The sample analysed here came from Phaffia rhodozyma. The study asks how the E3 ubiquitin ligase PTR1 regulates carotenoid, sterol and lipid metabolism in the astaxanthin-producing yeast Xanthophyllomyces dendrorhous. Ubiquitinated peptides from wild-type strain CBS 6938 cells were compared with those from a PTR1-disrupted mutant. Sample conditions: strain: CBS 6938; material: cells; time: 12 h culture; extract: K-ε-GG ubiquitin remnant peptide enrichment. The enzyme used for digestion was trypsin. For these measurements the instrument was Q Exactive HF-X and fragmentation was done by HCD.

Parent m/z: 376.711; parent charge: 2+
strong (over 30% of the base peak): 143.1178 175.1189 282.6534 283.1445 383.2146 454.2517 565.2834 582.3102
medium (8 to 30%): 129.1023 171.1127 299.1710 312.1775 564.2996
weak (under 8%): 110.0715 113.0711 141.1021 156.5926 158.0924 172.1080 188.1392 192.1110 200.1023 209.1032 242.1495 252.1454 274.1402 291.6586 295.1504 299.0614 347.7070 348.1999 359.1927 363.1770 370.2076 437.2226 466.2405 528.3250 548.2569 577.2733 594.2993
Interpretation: GLQAAHR
Match confidence: high, 99%
Mods: none; Matched intensity: 81%; Bond coverage: 6 of 6; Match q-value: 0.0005; Protein's organism: Phaffia rhodozyma; Observed mass: 751.407 Da; Order not shown by the fragments: none
Explained peaks: 110.07 [Imm-H], 143.12 [a2], 158.09 [y1-NH3], 171.11 [b2], 172.11 [internal-QA-CO], 175.12 [y1], 200.10 [internal-QA], 209.10 [internal-AH], 242.15 [internal-LQ], 283.14 [y5-NH3^2+], 291.66 [y5^2+], 295.15 [y2-NH3], 299.17 [b3], 312.18 [y2], 348.20 [y6^2+], 370.21 [b4], 383.21 [y3], 437.22 [y4-NH3], 454.25 [y4], 565.28 [y5-NH3], 582.31 [y5]